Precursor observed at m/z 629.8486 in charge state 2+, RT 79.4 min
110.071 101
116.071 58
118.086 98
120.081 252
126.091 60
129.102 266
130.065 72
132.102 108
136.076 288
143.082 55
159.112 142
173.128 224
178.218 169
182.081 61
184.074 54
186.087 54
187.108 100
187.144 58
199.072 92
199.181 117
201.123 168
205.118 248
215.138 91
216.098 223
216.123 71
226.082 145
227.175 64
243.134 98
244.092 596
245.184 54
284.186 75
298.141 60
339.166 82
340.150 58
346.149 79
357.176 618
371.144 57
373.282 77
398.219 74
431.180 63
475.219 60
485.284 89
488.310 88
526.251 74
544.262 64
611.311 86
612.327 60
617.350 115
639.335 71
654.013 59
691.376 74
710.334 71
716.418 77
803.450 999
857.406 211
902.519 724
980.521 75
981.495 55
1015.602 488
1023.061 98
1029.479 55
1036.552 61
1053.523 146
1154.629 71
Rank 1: NELVSVEDLLK
How sure: high, 99%
Mods: none
Chemical formula: C55H95N13O20
Theoretical neutral mass: 1257.6816 Da
Matched intensity: 57%
Cleavages seen: 7 of 10
From protein: Mitochondrial fission 1 protein (FIS1, Q9Y3D6)
Organism: Homo sapiens
Neutral mass: 1257.683 Da
Stretches of unproven order: N1-E2, L9-K11
Marked peaks: 373.28 is y3, 488.31 is y4, 617.35 is y5, 716.42 is y6, 803.45 is y7, 902.52 is y8, 1015.60 is y9, 244.09 is b2, 357.18 is b3, 129.10 is y1-H2O, 226.08 is b2-H2O, 339.17 is b3-H2O, 340.15 is b3-NH3, 526.25 is b5-NH3, 981.50 is b9-H2O, 216.10 is a2, 159.11 is internal-VS-CO, 187.11 is internal-VS, 199.18 is internal-LL-CO, 215.14 is internal-EL-CO, 227.18 is internal-LL, 243.13 is internal-EL, 431.18 is internal-SVED

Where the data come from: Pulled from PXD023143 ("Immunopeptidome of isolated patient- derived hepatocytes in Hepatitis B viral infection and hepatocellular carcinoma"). Species sampled: Homo sapiens. Digestion protocol: none (no protease). Instrument: Orbitrap Fusion Lumos, HCD.